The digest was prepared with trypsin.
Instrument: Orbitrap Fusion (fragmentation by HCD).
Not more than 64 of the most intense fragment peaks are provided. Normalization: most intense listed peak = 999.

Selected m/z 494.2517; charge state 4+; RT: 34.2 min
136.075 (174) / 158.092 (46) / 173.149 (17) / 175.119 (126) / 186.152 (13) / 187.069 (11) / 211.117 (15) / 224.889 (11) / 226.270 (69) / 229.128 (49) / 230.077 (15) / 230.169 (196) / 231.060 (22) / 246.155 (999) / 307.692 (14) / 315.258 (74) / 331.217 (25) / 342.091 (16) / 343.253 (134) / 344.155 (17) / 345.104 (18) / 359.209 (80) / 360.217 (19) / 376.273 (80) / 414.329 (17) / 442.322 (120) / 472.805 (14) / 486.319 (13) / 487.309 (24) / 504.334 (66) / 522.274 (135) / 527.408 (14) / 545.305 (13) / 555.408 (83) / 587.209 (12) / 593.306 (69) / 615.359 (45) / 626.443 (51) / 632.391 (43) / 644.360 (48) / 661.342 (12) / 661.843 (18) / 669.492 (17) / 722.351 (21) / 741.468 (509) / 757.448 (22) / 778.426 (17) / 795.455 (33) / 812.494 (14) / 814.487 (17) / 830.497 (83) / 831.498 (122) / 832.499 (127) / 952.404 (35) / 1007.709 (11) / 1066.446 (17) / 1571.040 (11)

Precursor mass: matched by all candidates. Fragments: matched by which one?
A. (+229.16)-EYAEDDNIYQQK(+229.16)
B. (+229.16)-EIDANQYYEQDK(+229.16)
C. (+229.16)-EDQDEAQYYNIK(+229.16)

It is A, (+229.16)-EYAEDDNIYQQK(+229.16).

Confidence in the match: 0.99
Explained peaks:
mz,ion
230.169,intact tag
136.075,Y immonium
522.274,b2
359.209,b1
376.273,y1
593.306,b3
504.334,y2
615.359,y3-NH3
632.391,y3
952.404,b6
795.455,y4
331.217,a1
487.309,y2-NH3
722.351,b4
345.104,int DDN
778.426,y4-NH3
1066.446,b7
486.319,y2-H2O